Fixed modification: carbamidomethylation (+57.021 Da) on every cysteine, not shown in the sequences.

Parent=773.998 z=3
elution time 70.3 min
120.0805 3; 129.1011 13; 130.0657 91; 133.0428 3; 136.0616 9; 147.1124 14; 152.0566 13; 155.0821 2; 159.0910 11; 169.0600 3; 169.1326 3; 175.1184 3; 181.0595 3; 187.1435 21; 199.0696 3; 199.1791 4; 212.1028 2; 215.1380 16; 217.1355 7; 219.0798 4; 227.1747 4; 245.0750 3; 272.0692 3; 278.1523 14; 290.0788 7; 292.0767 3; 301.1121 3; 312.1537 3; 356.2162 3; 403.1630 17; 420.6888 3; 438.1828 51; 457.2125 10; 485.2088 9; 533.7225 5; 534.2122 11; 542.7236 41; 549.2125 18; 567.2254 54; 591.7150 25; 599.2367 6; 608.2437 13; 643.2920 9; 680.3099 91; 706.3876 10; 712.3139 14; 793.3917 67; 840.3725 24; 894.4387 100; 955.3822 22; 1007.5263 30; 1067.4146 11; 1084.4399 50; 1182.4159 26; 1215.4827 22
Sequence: GQDRWS[Phospho]QEDMLTLLECMK 0.99
Elemental formula: C93H151N26O35PS3; Intensity explained: 79%; Backbone bonds with an ion: 12 of 17; Protein match: Nucleolar transcription factor 1 (UBTF, P17480); Protein positions: 18-35
Interpreted peaks:
- y7, 894.4387
- y5, 680.3099
- y6, 793.3917
- y4, 567.2254
- y3, 438.1828
- b9-H3PO4, 1084.4399
- b9-H3PO4 2+, 542.7236
- y8, 1007.5263
- b9, 1182.4159
- b9 2+, 591.7150
- b7-H3PO4, 840.3725
- b10-H3PO4, 1215.4827
- int. LT-CO, 187.1435
- y4-H2O, 549.2125
- int. LEC, 403.1630
- int. LT, 215.1380
- y1, 147.1124
- y2, 278.1523
- b6-H3PO4, 712.3139
- b10-H3PO4 2+, 608.2437
- y1-H2O, 129.1011
- imm. W, 159.0910
- b4, 457.2125
- b8-H3PO4 2+, 485.2088
- b5, 643.2920
- int. EC, 290.0788
- int. LL, 227.1747
- int. LL-CO, 199.1791
- b2-NH3, 169.0600
- int. CM, 292.0767
- imm. C(cam), 133.0428
- b7-H3PO4 2+, 420.6888
- int. ED, 245.0750
- int. EC-H2O, 272.0692
- int. LLE, 356.2162
- b3, 301.1121

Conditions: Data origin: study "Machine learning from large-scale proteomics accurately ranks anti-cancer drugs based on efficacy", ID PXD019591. Derived from Homo sapiens. Sample details: material: cancer cell line. The enzyme used for digestion was trypsin. The experiment used Q Exactive Plus as its mass spectrometer.